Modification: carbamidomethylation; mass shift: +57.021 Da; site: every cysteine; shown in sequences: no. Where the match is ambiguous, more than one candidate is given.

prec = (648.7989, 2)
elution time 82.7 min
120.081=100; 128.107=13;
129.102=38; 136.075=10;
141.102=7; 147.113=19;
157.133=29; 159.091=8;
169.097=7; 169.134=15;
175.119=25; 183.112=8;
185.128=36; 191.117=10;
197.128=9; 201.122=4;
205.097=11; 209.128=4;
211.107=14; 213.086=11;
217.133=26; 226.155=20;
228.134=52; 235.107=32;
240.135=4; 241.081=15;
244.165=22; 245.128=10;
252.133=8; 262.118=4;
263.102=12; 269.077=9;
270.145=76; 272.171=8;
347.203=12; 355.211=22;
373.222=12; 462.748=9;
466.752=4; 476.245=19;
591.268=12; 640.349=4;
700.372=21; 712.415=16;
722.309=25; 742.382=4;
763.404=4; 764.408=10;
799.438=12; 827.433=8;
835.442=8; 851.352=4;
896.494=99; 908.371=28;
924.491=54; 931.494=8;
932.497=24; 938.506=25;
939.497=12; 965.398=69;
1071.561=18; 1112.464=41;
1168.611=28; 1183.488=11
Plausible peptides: {"IAFGGEMDEATR": "99%"}
Calculated monoisotopic mass: 1295.5816 Da
Error: +1.3 ppm
Share of listed intensity explained: 32%
Cleavages seen: 10 of 11
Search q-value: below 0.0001
Neutral mass: 1295.583 Da
Order not fixed by the main ion series: A10-T11
What each peak is:
- imm(F), 120.081
- a2, 157.133
- y1, 175.119
- b2, 185.128
- int. FGG, 262.118
- y3, 347.203
- y4, 476.245
- y5, 591.268
- y6, 722.309
- y7, 851.352
- y8, 908.371
- y9, 965.398
- y10, 1112.464
- y11, 1183.488

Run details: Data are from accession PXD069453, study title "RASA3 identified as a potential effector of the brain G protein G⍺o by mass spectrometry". Sample: Mus musculus. Recorded for this sample: material: whole brain lysate immunoprecipitate; treatment: control IgG IP; extract: gel plug in-gel tryptic digest. Proteins were cut into peptides with trypsin. Instrument of acquisition: Q Exactive Plus.